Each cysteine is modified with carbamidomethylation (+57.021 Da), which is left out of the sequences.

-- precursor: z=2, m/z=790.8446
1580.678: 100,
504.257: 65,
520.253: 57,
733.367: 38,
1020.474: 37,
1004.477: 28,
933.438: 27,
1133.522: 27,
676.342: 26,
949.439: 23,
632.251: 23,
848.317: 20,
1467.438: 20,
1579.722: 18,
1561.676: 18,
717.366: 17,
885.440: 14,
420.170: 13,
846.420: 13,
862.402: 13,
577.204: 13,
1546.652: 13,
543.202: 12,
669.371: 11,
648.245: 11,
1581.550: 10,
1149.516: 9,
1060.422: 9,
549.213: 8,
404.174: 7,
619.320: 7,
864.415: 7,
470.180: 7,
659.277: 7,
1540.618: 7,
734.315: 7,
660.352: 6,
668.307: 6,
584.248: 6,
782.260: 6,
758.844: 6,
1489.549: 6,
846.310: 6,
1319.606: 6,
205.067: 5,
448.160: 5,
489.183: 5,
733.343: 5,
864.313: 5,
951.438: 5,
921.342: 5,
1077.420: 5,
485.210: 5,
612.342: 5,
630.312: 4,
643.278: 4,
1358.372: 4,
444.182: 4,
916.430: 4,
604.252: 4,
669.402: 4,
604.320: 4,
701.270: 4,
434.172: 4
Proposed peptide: GM[Oxidation]GWEASEGGVPMTR (confidence 85%); else GMGWEASEGGVPM[Oxidation]TR (confidence 10%)
Positional isomers that this scan does not fully resolve.
Mods: oxidation on M2; Chemical formula: C65H101N19O23S2; Calculated mass: 1579.6759 Da; Precursor error: -0.8 ppm; Matched intensity: 43%; Neutral mass: 1579.675 Da; Residues the ladder does not order: G1-M2, G10-V11, P12-R15
Labelled peaks (first sequence): 1580.678 [precursor]; 504.257 [y4]; 1004.477 [y10]; 933.438 [y9]; 1133.522 [y11]; 717.366 [y7]; 420.170 [a4]; 846.420 [y8]; 577.204 [b5]; 648.245 [b6]; 549.213 [a5]; 660.352 [y6]; 758.844 [precursor-CH4SO 2+]; 846.310 [b8-H2O]; 1319.606 [y12]; 205.067 [b2]; 448.160 [b4]; 864.313 [b8]; 921.342 [b9]; 1077.420 [b11]; 444.182 [int(GWEA)]; 916.430 [y9-NH3]

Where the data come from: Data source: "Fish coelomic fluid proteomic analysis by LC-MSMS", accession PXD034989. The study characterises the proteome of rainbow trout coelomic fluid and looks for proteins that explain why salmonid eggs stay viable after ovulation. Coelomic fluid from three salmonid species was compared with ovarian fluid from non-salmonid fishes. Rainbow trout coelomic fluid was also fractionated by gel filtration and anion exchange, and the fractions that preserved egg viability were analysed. The protease here was trypsin. Which instrument? timsTOF Pro.